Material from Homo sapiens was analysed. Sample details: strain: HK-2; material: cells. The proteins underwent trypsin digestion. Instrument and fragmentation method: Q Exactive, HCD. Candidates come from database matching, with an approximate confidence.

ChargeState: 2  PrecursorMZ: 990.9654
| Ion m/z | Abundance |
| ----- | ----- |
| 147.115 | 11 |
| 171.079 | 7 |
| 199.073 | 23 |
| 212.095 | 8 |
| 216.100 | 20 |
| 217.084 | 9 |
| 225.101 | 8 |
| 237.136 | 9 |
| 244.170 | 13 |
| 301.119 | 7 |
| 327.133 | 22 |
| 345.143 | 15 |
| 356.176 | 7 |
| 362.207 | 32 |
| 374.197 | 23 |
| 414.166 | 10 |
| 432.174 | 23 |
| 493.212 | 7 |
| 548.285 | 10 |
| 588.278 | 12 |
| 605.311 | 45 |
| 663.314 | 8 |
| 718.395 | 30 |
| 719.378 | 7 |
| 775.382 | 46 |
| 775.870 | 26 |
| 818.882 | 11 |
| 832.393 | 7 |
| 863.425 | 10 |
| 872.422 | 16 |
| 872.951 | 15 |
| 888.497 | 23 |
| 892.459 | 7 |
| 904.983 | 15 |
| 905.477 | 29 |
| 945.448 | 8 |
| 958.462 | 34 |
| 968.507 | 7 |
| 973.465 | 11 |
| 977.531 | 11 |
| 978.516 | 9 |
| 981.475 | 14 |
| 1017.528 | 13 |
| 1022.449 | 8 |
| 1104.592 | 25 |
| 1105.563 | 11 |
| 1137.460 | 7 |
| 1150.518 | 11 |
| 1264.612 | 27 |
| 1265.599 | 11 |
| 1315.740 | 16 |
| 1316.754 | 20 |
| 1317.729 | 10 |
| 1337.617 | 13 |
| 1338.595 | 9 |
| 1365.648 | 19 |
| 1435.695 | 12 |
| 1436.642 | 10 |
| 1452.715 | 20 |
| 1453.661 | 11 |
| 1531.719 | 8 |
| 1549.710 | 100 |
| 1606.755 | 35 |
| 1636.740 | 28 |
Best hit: DTQSPSTC(+57.02)SEGLLGWSQK 0.99
PTMs: carbamidomethylation on C8
Chemical formula: C82H129N23O32S
Calculated mass: 1979.8895 Da
Explained intensity: 53%
Bond coverage: 14 of 17
Matched peaks: [(147.115, "y1"), (199.073, "b2-H2O"), (216.100, "int(QS)"), (217.084, "b2"), (327.133, "b3-H2O"), (345.143, "b3"), (362.207, "y3"), (414.166, "b4-H2O"), (432.174, "b4"), (548.285, "y4"), (588.278, "y5-NH3"), (605.311, "y5"), (718.395, "y6"), (775.382, "y14++"), (818.882, "y15++"), (888.497, "y8"), (1017.528, "y9"), (1104.592, "y10"), (1264.612, "y11"), (1365.648, "y12"), (1452.715, "y13"), (1531.719, "y14-H2O"), (1549.710, "y14"), (1636.740, "y15")]